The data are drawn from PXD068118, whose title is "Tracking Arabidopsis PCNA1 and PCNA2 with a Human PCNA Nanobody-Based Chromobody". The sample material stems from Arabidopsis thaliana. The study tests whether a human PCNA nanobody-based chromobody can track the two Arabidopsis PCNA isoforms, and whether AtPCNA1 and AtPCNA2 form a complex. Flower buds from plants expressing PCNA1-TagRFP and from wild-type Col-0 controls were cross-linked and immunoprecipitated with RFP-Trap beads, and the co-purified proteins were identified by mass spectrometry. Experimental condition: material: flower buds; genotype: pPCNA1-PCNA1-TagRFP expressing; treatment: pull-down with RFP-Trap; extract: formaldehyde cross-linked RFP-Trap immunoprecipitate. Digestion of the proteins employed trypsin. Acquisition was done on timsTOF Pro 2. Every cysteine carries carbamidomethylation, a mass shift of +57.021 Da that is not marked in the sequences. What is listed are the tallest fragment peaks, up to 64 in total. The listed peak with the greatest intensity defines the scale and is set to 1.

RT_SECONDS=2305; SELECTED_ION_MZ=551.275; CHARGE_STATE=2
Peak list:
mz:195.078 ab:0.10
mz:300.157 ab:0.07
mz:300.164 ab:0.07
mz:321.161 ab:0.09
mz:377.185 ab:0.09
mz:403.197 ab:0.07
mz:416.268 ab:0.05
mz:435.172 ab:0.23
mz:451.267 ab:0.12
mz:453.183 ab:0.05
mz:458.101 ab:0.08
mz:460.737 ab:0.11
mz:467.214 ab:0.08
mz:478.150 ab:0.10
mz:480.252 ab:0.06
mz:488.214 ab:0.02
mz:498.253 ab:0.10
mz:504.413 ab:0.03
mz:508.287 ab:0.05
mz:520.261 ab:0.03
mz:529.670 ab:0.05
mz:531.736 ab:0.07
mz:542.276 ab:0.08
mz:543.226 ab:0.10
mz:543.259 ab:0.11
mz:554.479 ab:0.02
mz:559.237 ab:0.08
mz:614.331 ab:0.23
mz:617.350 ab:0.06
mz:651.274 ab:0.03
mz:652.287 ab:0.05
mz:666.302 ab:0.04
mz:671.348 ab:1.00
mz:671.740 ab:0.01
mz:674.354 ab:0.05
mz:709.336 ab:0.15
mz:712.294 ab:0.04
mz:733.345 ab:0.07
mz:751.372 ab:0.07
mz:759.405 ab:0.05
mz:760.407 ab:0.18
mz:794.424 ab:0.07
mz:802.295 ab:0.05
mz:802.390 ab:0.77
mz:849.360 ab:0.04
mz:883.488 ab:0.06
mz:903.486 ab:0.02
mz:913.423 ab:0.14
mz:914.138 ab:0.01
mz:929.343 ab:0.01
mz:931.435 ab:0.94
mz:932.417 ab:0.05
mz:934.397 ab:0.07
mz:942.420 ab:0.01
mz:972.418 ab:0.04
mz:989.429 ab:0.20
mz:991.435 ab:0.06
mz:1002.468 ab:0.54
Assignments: 671.348 y5, 931.435 y7, 802.390 y6, 1002.468 y8, 614.331 y4, 913.423 y7-H2O, 451.267 y3, 460.737 b8 2+, 321.161 y2-NH3, 542.276 precursor-H2O 2+, 300.157 b3, 651.274 b6, 488.214 b5
Putative peptide: VAEMGYIRY - 99%
Chemical formula: C50H76N12O14S
Calculated mass: 1100.5325 Da
Share of listed intensity explained: 57%
Backbone bonds with an ion: 7 of 8
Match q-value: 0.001